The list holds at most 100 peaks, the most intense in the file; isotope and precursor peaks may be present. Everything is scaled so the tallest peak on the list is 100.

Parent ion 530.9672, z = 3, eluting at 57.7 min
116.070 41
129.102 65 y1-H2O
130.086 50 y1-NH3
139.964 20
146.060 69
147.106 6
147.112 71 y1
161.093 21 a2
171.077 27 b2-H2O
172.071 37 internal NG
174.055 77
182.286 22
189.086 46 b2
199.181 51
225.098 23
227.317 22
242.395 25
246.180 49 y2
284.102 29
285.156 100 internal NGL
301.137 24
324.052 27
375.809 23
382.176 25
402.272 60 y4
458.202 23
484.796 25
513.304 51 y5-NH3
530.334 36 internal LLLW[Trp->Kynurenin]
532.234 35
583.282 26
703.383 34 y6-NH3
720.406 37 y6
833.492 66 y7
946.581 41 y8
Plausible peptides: {"TSTANGLLLW[Trp->Kynurenin]QGVVK": "90%"}
Modifications: oxidation to kynurenine on W10 | Chemical formula: C71H119N19O22 | Precursor error: +1.3 ppm | Intensity explained: 57% | Backbone bonds with an ion: 7 of 14 | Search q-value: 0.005

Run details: Sample source (organism): Rattus rattus. Exploratory bottom-up proteomics of rat limb bones to see how post-mortem conditions affect bone protein decay over short forensic timescales. Whole carcasses and excised fleshed limbs were exposed on a plastic surface, and defleshed bones were buried in soil. Samples were retrieved at intervals over 28 weeks, with 0-week controls. Recorded for this sample: material: limb bone; extract: acid-insoluble guanidine hydrochloride extract. The sample was digested using trypsin. Spectra from Q Exactive HF.